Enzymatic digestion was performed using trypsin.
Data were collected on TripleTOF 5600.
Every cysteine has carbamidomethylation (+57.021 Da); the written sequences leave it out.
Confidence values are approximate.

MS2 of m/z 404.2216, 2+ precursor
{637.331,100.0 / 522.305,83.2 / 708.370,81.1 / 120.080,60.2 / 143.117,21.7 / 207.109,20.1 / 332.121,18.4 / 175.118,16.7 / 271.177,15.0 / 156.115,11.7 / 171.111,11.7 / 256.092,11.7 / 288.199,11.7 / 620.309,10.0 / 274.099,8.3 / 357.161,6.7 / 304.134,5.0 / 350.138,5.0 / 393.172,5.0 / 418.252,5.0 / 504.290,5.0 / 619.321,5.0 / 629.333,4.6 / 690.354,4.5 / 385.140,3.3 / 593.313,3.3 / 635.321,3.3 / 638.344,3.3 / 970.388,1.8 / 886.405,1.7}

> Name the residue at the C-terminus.
That is arginine (R).

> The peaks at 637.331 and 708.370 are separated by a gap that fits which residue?
The interval measures 71.039 and matches alanine (A), residue mass 71.037.

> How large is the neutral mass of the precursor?
That works out to 806.429 Da: (m/z − 1.00728) × 2.

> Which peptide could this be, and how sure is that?
VADSFIR
Estimated confidence: confident

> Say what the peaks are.
y1 (175.118), y2 (288.199), y4 (522.305), y5 (637.331), y6 (708.370), b2 (171.111), y2-NH3 (271.177), y3-NH3 (418.252), y4-H2O (504.290), y5-H2O (619.321), y5-NH3 (620.309), y6-H2O (690.354), a2 (143.117), imm F (120.080)

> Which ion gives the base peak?
m/z 637.331 = y5; the last 5 residues (DSFIR), charge 1+.

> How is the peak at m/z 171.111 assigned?
The ion b2 gives the peak at m/z 171.111; it corresponds to the first 2 residues (VA), charge 1+.